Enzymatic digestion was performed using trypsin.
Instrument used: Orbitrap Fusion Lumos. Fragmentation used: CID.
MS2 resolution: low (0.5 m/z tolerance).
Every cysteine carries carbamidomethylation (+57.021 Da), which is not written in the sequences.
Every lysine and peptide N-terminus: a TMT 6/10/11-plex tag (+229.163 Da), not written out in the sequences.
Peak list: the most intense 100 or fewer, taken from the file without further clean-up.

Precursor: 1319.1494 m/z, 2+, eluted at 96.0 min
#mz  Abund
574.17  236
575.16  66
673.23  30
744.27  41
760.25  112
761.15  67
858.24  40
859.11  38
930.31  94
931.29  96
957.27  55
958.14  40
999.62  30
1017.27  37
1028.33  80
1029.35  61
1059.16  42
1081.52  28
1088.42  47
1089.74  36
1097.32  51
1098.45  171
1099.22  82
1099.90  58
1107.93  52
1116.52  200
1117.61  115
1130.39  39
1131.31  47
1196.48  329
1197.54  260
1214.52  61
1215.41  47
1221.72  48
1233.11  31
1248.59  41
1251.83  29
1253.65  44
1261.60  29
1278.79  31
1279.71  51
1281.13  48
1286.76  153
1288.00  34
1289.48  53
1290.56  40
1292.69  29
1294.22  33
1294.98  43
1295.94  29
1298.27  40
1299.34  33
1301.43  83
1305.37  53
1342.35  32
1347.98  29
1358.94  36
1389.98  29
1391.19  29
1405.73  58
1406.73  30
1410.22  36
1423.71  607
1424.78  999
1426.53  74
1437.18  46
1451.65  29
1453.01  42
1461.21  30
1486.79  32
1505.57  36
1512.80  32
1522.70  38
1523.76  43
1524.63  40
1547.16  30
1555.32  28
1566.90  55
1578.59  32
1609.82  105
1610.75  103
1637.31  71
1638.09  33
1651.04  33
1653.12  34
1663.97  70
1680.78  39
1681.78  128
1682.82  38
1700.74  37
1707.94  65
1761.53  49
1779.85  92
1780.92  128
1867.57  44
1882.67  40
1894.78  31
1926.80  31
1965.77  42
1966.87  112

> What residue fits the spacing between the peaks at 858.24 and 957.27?
A difference of 99.03 is observed; it matches valine (V), residue mass 99.07.

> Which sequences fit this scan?
AQS(ph)FDVASVPPVAEWAVPQSSR (confidence 99%)

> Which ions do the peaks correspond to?
y(5) 574.17 | y(5) isotope 575.16 | y(6) 673.23 | y(7) 744.27 | b(5)-H3PO4 760.25 | b(5)-H3PO4 isotope 761.15 | b(5) 858.24 | y(8) or b(7)-H3PO4 930.31 | b(6) 957.27 | b(6) isotope 958.14 | b(8)-H3PO4 1017.27 | b(7) 1028.33 | b(7) isotope 1029.35 | b(8)-H2O 1097.32 | b(8)-NH3 1098.45 | b(9)-H3PO4 1116.52 | b(9)-H3PO4 isotope 1117.61 | y(10) 1130.39 | b(9)-H2O 1196.48 | b(9) 1214.52 | b(9) isotope 1215.41 | y(13)-H2O 1405.73 | y(13) 1423.71 | y(14) 1522.70 | y(14) isotope 1523.76 | b(13) 1578.59 | y(15) or b(14)-H3PO4 1609.82 | y(16) 1680.78 | y(17) 1779.85 | y(18) 1894.78

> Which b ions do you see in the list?
b5, b6, b7, b9 and b13.

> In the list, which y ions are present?
y5, y6, y7, y10, y13, y14, y16, y17 and y18.

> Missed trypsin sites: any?
No, none.

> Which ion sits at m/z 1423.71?
m/z 1423.71 represents y(13), namely the last 13 residues (PPVAEWAVPQSSR), charge 1+.